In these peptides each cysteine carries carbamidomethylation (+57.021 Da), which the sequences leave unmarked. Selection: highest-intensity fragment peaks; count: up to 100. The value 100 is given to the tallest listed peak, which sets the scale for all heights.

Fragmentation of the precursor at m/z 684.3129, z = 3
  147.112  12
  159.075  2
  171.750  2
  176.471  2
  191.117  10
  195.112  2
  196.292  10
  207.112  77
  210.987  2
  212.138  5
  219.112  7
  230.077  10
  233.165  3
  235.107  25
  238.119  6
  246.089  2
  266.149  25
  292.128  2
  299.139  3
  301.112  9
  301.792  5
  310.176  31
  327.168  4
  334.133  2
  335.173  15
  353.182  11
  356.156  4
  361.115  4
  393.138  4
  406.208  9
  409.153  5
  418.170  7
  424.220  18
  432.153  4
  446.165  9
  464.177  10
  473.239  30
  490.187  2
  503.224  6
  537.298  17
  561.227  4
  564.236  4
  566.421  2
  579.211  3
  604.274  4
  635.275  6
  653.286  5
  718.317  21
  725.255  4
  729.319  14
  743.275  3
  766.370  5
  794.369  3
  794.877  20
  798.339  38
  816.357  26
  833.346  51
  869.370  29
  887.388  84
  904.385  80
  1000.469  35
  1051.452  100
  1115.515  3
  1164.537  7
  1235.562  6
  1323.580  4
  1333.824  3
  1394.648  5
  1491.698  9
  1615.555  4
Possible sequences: {"AYGGDPPASAIFADNMYYK": "99%"}
Modified residues: none; Formula: C94H131N21O29S; Error: +1.3 ppm; Share of listed intensity explained: 84%; Backbone bonds with an ion: 15 of 18; Protein match: Amidohydrolase-related domain-containing protein (SMACR_09539, A0A8S9A0V4); Species: Sordaria macrospora; Neutral mass: 2049.917 Da
Annotated peaks: {"y1": 147.112, "y2": 310.176, "y3": 473.239, "y4": 604.274, "y5": 718.317, "y6": 833.346, "y7": 904.385, "y8": 1051.452, "y9": 1164.537, "y10": 1235.562, "y14^2": 794.369, "b2": 235.107, "b3": 292.128, "b5": 464.177, "b6": 561.227, "b8": 729.319, "b9": 816.357, "b10": 887.388, "b11": 1000.469, "y11-NH3^2": 653.286, "b5-H2O": 446.165, "b9-H2O": 798.339, "b10-H2O": 869.370, "a2": 207.112, "int AS": 159.075, "int FA-CO": 191.117, "int PP": 195.112, "int FA": 219.112, "int DN": 230.077, "int NM": 246.089, "int PPA": 266.149, "int ADN": 301.112, "int PASA": 327.168, "int PPAS": 353.182, "int DNM": 361.115, "int YGGD": 393.138, "int NMY": 409.153, "int PPASA": 424.220, "int ADNM": 432.153, "int PPASAI": 537.298}

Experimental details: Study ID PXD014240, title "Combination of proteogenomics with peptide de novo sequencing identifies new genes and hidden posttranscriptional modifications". The sample originates from Sordaria macrospora. Sample details: strain: R19027 (wild type); genotype: wild type; genome: PRJNA391581; material: mycelium; time: 7 days; medium: BMM liquid medium; method: trypsin digestion, pH 8. The enzyme used for digestion was trypsin.